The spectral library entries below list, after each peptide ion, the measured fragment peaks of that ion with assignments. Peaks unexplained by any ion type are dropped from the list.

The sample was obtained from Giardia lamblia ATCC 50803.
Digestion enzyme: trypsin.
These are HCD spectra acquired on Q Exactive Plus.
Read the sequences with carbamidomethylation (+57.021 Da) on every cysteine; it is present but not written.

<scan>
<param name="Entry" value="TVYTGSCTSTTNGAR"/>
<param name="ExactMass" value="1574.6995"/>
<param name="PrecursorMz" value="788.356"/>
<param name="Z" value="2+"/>
<mz>133.043 136.075 173.128 175.120 201.123 237.124 265.119 364.188 417.222 619.318 679.301 706.354 807.401 967.439 1054.470 1111.480 1212.528 1375.602</mz>
<I>10.7 54.8 100.0 24.5 58.2 21.3 35.5 5.9 10.3 24.0 13.0 31.2 43.9 25.2 28.5 68.6 57.1 26.0</I>
<annotation>"C(cam) immonium" "Y immonium" "a2+" "y1+" "b2+" "int(YT-CO)" "int(YT)" "b3+" "y4+" "y6+" "y13-H2O++" "y7+" "y8+" "y9+" "y10+" "y11+" "y12+" "y13+"</annotation>
</scan>
Estimated probability: 99%

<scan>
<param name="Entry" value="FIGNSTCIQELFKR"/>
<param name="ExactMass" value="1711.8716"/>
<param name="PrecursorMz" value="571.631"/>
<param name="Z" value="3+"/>
<mz>120.081 133.043 161.092 171.076 172.072 175.119 189.087 214.155 233.165 242.150 261.160 303.214 450.278 547.292 563.369 597.818 641.336 689.845 692.412 698.352 718.355 726.867 783.414 820.467 933.550 1093.582 1194.629</mz>
<I>100.0 5.8 5.1 4.9 9.4 27.3 6.5 14.0 89.1 4.8 13.1 6.7 14.9 7.7 10.0 10.0 11.9 4.6 14.5 5.8 9.8 47.5 6.0 29.2 15.3 16.5 8.9</I>
<annotation>"F immonium" "C(cam) immonium" "int(ST-CO)" "int(ST-H2O)" "int(GN)" "y1+" "int(ST)" "int(IQ-CO)" "a2+" "int(IQ)" "b2+" "y2+" "y3+" "y8++" "y4+" "y9++" "y10++" "y11-NH3++" "y5+" "y11++" "y12-NH3++" "y12++" "y13++" "y6+" "y7+" "y8+" "y9+"</annotation>
</scan>
Estimated probability: 99%